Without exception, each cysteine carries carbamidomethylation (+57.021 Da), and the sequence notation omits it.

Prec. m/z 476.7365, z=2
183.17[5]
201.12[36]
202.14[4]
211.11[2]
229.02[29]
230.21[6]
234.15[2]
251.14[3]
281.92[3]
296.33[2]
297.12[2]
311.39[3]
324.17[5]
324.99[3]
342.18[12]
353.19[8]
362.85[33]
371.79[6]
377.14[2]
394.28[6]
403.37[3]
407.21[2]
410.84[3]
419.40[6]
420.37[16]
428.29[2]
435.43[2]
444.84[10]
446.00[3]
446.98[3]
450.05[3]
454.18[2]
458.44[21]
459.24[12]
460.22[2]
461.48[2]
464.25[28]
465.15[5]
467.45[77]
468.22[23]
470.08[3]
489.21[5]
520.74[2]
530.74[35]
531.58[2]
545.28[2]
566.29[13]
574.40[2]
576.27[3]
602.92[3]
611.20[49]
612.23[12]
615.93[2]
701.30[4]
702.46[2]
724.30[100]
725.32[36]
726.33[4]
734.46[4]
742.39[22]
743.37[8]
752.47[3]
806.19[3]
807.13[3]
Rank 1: DLLM(ox)STEK
Conf.: high
Modifications: oxidation on M4 | Elemental formula: C39H69N9O16S | Calculated mass: 951.4583 Da | Mass error: +0.2 ppm | Explained intensity: 60% | Cleavages seen: 4 of 7 | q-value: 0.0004 | From protein: glycine--tRNA ligase (KP509_20G009400, A0A8T2SFW8) | Protein positions: 185-192 | Protein's organism: Ceratopteris richardii | Neutral mass: 951.458 Da | Residues the ladder does not order: D1-L2, T6-K8
Assigned peaks:
y3: 377.14
y4: 464.25
y5: 611.20
y6: 724.30
y6²⁺: 362.85
b2: 229.02
b3: 342.18
b4: 489.21
b5: 576.27
b2-H2O: 211.11
b3-H2O: 324.17
a2: 201.12
parent-H2O²⁺: 467.45
y4 13C: 465.15
y5 13C: 612.23
y6 13C: 725.32

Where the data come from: The sample material stems from Ceratopteris richardii. Sample details: run type: fraction series; material: frond extract; extract: native extract, size exclusion chromatography. The proteins underwent trypsin digestion. Acquisition instrument: Orbitrap Fusion. Fragment tolerance: 0.5 m/z.